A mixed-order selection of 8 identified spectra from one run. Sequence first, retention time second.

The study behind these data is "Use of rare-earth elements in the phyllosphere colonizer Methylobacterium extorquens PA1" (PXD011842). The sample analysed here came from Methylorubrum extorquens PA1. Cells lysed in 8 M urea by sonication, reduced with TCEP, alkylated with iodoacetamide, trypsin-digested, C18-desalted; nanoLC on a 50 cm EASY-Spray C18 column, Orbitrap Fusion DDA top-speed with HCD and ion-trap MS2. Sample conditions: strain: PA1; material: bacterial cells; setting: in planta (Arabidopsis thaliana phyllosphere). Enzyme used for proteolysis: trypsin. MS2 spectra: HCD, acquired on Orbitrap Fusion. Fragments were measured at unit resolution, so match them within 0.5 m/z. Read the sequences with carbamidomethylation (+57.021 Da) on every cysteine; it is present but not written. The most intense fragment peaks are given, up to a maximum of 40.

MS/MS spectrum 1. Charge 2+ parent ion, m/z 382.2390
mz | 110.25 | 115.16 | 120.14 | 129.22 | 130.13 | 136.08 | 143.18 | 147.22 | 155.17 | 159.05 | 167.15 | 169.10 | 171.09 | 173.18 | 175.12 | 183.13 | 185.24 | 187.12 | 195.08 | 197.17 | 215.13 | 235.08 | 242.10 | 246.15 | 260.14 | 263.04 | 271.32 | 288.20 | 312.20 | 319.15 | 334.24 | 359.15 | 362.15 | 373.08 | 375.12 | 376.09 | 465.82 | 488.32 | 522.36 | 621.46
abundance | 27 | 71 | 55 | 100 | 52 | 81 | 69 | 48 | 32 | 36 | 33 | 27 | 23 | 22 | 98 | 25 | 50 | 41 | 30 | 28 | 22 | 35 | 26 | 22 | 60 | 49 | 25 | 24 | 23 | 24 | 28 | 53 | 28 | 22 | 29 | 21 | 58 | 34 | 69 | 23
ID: AAVYVLK (99%)
Annotated peaks: 147.22 y1, 260.14 y2, 359.15 y3, 522.36 y4, 621.46 y5, 143.18 b2, 242.10 b3, 129.22 y1-18, 115.16 a2, 373.08 precursor-18^2, 136.08 Imm-Y
RT: 34.2 min

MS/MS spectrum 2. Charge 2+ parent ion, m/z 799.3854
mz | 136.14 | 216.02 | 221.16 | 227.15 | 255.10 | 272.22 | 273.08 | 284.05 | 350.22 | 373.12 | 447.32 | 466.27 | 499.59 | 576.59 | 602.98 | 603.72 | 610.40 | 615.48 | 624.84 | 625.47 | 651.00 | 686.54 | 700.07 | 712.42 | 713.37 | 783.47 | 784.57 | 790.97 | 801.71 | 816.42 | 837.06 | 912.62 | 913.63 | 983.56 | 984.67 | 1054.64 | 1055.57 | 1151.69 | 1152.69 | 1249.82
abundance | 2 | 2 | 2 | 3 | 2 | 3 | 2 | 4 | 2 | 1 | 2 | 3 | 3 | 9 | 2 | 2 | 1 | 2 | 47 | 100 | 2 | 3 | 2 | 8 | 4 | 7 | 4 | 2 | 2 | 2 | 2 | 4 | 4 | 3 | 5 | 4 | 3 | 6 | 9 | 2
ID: YGEPPAAEAPNQTPR (99%)
Annotated peaks: 272.22 y2, 712.42 y6, 783.47 y7, 912.62 y8, 1054.64 y10, 1151.69 y11, 576.59 y11^2, 624.84 y12^2, 221.16 b2, 350.22 b3, 447.32 b4, 686.54 b7, 713.37 y6 iso1, 784.57 y7 iso1, 1055.57 y10 iso1
RT: 32.1 min

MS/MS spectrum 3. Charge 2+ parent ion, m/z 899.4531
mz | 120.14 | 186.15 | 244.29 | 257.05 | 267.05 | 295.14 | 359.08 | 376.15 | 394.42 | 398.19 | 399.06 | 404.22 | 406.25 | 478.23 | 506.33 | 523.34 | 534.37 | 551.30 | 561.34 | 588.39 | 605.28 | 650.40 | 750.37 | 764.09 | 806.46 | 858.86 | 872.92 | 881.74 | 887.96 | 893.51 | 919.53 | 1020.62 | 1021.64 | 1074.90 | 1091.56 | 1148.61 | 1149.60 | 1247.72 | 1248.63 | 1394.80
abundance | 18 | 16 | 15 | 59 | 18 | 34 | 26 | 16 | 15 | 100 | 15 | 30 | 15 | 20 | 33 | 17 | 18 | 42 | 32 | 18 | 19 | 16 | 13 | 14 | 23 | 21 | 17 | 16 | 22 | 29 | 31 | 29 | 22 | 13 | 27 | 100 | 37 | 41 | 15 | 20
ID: AGQFFVGATLNMYPGPK (99%)
Annotated peaks: 244.29 y2, 398.19 y4, 561.34 y5, 806.46 y7, 919.53 y8, 1020.62 y9, 1091.56 y10, 1148.61 y11, 1247.72 y12, 1394.80 y13, 257.05 b3, 404.22 b4, 551.30 b5, 650.40 b6, 534.37 b5-17, 376.15 a4, 523.34 a5, 120.14 Imm-F, 399.06 y4 iso1, 1021.64 y9 iso1, 1149.60 y11 iso1, 1248.63 y12 iso1
RT: 80.6 min

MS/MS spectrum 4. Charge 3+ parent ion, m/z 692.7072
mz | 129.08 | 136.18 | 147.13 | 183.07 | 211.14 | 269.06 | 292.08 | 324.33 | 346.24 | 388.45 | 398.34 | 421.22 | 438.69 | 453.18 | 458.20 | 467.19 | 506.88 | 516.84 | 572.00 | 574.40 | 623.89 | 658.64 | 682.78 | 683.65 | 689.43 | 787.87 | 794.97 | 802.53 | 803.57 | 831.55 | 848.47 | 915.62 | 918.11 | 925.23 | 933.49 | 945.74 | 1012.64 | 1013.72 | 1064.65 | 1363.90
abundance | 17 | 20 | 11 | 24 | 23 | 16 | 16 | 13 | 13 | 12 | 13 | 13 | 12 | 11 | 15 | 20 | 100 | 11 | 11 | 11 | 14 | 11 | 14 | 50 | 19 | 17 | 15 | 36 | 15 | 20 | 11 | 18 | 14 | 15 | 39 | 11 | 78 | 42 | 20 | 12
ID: TDKASPIYGMPILDVEKAK (99%)
Annotated peaks: 147.13 y1, 346.24 y3, 574.40 y5, 689.43 y6, 802.53 y7, 915.62 y8, 1012.64 y9, 506.88 y9^2, 1363.90 y12, 682.78 y12^2, 787.87 y14^2, 438.69 b8^2, 933.49 b9, 467.19 b9^2, 1064.65 b10, 129.08 y1-18, 398.34 b4-18, 848.47 a8, 136.18 Imm-Y, 803.57 y7 iso1, 1013.72 y9 iso1
RT: 60.2 min

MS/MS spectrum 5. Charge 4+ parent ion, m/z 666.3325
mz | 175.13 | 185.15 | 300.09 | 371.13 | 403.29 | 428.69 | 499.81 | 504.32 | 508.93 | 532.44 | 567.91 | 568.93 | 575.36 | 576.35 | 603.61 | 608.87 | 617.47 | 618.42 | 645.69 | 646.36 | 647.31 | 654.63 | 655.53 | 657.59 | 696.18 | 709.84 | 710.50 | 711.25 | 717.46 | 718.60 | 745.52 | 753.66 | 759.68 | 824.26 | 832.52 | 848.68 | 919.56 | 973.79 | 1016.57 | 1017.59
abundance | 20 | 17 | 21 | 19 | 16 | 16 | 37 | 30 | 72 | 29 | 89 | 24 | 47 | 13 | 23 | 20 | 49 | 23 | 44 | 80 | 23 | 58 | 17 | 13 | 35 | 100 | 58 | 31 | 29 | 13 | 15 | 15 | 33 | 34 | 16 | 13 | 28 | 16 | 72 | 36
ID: AMYAAHPHLAAVGQVEPSDAAATLDR (99%)
Annotated peaks: 403.29 y3, 504.32 y4, 575.36 y5, 646.36 y6, 717.46 y7, 832.52 y8, 919.56 y9, 1016.57 y10, 508.93 y10^2, 532.44 b10^2, 567.91 b11^2, 617.47 b12^2, 645.69 b13^2, 709.84 b14^2, 759.68 b15^2, 824.26 b16^2, 973.79 b19^2, 185.15 b2-18, 175.13 y1 or a2, 576.35 y5 iso1, 647.31 y6 iso1, 718.60 y7 iso1, 1017.59 y10 iso1
RT: 52.6 min

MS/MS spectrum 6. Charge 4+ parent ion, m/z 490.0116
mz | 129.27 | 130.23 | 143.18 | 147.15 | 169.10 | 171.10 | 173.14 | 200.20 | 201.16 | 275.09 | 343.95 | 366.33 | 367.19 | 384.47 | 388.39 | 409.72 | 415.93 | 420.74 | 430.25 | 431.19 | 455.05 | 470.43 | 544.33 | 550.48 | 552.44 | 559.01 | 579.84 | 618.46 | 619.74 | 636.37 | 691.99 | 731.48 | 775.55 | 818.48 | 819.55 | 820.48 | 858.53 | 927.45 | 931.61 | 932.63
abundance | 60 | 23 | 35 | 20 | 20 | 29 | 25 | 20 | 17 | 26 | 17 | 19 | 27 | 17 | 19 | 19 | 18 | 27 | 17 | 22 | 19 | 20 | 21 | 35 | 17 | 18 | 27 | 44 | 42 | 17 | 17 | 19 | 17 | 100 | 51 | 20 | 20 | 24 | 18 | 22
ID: VAEKDGGNSPAISLDDIKK (99%)
Annotated peaks: 147.15 y1, 275.09 y2, 388.39 y3, 618.46 y5, 731.48 y6, 366.33 y6^2, 818.48 y7, 409.72 y7^2, 931.61 y8, 550.48 y10^2, 171.10 b2, 858.53 b9, 129.27 y1-18, 420.74 b9-18^2, 143.18 a2, 819.55 y7 iso1
RT: 37.3 min

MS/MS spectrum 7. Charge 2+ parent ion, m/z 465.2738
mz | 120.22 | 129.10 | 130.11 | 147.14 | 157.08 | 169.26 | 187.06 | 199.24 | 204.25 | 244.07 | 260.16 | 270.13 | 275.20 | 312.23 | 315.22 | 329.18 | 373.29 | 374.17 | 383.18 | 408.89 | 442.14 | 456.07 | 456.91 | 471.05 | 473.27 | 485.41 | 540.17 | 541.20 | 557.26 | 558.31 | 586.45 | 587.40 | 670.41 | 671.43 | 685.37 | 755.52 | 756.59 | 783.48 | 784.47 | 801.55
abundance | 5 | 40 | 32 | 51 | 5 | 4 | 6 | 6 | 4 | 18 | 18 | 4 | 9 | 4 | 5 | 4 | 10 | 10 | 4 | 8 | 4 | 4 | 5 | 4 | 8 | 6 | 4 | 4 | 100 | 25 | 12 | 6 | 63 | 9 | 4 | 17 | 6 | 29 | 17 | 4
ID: RDGLDILK (99%)
Annotated peaks: 147.14 y1, 260.16 y2, 373.29 y3, 329.18 b3, 442.14 b4, 557.26 b5, 670.41 b6, 783.48 b7, 312.23 b3-17, 540.17 b5-17, 129.10 a1, 244.07 a2, 755.52 y7-18 or a7, 558.31 b5 iso1, 671.43 b6 iso1, 784.47 b7 iso1
RT: 37.7 min

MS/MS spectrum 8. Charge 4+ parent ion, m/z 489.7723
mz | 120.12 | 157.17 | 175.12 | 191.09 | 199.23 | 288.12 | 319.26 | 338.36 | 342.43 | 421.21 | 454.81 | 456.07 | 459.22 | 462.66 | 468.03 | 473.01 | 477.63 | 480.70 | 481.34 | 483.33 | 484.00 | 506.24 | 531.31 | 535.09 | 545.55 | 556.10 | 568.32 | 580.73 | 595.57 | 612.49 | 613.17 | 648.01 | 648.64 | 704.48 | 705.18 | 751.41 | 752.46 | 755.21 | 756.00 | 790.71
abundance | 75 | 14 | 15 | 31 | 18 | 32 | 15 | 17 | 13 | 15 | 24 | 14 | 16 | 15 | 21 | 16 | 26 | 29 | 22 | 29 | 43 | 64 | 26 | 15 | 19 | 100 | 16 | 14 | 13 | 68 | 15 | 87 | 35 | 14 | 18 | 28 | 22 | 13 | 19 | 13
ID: FAGTATLAIVSDRVHEIR (99%)
Annotated peaks: 175.12 y1, 288.12 y2, 506.24 y8^2, 556.10 y9^2, 612.49 y10^2, 648.01 y11^2, 704.48 y12^2, 755.21 y13^2, 790.71 y14^2, 157.17 y1-18, 531.31 b6-18, 191.09 a2, 120.12 Imm-F
RT: 59.8 min